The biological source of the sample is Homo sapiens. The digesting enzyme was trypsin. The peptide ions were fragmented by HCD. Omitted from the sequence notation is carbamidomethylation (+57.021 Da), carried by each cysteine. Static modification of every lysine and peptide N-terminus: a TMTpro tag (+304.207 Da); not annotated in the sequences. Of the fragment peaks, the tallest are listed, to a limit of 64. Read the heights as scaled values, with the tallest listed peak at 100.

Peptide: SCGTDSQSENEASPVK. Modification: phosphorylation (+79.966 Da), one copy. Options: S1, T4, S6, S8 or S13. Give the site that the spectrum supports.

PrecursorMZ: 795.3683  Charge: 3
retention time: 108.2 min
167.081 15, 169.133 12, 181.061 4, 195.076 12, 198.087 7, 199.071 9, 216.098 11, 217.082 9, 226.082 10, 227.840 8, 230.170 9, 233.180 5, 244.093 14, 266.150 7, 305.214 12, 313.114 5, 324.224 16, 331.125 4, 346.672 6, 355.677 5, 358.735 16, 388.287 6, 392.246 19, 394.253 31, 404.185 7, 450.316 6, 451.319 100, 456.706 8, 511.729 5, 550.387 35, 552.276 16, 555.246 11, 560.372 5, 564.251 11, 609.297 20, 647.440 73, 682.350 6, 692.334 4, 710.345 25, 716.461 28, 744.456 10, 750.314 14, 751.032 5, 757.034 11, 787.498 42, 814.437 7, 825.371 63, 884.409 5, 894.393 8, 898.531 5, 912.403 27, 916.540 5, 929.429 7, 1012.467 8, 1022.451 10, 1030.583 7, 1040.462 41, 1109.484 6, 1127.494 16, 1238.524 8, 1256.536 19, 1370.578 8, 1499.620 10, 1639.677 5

A modification at S13 accounts for b8 at 1127.494, b9 at 1256.536 and b11 at 1499.620, whereas one at S8 does not. The modification must be on S13, not on S6, to fit b6 at 912.403, b7 at 1040.462 and b9 at 1256.536. The observation of b5 at 825.371, b6 at 912.403 and b7 at 1040.462 is consistent with S13 and inconsistent with T4. Site assignment: S13 (SCGTDSQSENEAS[+79.9663]PVK).

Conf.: almost certain, 99%
Assignments: 451.32 y1 +K, 550.39 y2 +V, 647.44 y3 +P, 324.22 y3^2, 814.44 y4 +S[+79.9663], 392.25 b1 +S, 552.28 b2 +C, 609.30 b3 +G, 710.35 b4 +T, 825.37 b5 +D, 912.40 b6 +S, 1040.46 b7 +Q, 1127.49 b8 +S, 1256.54 b9 +E, 1370.58 b10 +N, 1499.62 b11 +E, 716.46 y4-H3PO4, 358.74 y4-H3PO4^2, 787.50 y5-H3PO4, 394.25 y5-H3PO4^2, 916.54 y6-H3PO4, 1030.58 y7-H3PO4, 692.33 b4-H2O, 894.39 b6-H2O, 1022.45 b7-H2O, 1109.48 b8-H2O, 1238.52 b9-H2O, 1639.68 b13-H3PO4, 682.35 a4, 884.41 a6, 1012.47 a7, 198.09 SQ-H2O internal, 199.07 TD-H2O internal, 216.10 SQ internal, 217.08 TD internal, 226.08 EN-H2O internal, 244.09 EN internal, 313.11 DSQ-H2O internal, 331.13 DSQ internal, 305.21 cleaved tag